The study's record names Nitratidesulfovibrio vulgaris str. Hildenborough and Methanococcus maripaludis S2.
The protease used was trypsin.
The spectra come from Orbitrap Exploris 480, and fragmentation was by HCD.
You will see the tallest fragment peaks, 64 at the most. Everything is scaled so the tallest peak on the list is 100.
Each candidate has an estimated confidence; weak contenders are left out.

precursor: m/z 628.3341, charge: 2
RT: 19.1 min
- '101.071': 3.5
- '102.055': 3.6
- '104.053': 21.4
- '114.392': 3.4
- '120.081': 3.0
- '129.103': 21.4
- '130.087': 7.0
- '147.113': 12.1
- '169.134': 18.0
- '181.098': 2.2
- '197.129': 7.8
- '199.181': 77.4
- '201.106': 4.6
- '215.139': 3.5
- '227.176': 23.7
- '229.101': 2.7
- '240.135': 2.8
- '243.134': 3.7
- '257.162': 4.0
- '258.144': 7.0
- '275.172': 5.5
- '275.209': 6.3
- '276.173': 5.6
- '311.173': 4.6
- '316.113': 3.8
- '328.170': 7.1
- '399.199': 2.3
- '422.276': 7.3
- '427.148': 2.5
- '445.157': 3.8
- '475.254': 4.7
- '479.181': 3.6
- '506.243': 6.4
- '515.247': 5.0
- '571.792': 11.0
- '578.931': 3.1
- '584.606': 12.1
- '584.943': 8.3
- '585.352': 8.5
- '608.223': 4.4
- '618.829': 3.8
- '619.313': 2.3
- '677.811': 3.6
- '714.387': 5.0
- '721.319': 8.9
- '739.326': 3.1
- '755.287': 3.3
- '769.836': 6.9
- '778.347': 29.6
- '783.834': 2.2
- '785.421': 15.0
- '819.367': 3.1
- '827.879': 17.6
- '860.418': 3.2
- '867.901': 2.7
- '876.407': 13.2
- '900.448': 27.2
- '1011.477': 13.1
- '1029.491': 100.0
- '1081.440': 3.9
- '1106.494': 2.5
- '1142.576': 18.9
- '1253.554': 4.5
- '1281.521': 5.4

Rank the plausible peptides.
IIEDAEYFKK - high, 99%

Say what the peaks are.
ion	m/z
immonium E	102.055
immonium F	120.081
y(1)-H2O	129.103
y(1)-NH3	130.087
y(1)	147.113
a(2)	199.181
internal-IE-CO	215.139
b(2)	227.176
internal-IE	243.134
y(2)	275.209
internal-FK	276.173
internal-EDA	316.113
y(3)	422.276
internal-EDAE	445.157
internal-DAEY	479.181
y(8)-H2O²⁺	506.243
y(8)²⁺	515.247
y(9)²⁺	571.792
y(5)	714.387
y(6)	785.421
y(7)	900.448
y(8)-H2O	1011.477
y(8)	1029.491
y(9)	1142.576
Probable second peptide in the scan: MPVNSTFMDRNDAEQK [z=3] - b(2) 229.101, y(2) 275.172, b(3) 328.170, y(4) 475.254, y(7) 860.418, y(9) 1106.494, y(10) 1253.554